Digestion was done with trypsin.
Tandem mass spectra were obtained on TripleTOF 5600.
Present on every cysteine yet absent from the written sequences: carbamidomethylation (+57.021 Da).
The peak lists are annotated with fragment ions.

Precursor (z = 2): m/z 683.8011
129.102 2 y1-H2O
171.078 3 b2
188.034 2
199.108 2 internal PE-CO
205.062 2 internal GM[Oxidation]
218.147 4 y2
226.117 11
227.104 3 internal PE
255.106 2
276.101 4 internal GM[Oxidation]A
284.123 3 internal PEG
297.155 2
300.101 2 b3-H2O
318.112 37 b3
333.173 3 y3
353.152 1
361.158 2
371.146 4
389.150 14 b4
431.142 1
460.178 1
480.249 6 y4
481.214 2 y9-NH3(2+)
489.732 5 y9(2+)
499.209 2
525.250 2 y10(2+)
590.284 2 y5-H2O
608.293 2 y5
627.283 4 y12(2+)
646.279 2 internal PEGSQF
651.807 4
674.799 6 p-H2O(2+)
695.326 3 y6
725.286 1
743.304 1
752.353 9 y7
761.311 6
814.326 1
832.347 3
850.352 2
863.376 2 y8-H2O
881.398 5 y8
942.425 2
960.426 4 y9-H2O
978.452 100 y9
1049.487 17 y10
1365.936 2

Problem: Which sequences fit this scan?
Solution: [Acetyl]-AGM[Oxidation]APEGSQFDAK
Conf.: near certain, 99%

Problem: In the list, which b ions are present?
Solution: b2, b3 and b4.

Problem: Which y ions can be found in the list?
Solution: y2, y3, y4, y5, y6, y7, y8, y9, y10 and y12.

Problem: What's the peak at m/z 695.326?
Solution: The ion observed at m/z 695.326 is y6. It represents the last 6 residues (SQFDAK), charge 1+.